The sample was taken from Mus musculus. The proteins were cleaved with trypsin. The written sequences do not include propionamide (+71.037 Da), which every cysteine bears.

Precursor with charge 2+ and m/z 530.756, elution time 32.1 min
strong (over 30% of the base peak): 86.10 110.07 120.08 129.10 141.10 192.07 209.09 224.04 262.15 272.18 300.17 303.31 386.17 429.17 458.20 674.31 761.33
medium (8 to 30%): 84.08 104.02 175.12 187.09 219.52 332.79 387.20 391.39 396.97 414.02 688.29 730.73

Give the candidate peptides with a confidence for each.
LWSPAEDSR 99%

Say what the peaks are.
y1 +R 175.12, y2 +S 262.15, y6 674.31, y7 +S 761.33, b2 +LW 300.17, b3 +S 387.20, a2 272.18, Imm-L/I 86.10

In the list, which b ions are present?
b2 and b3.

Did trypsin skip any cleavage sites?
It has none.

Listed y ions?
y1, y2, y6 and y7.

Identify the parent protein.
ADAMTS-like 5 (Adamtsl5, D3Z689), residues 467 to 475.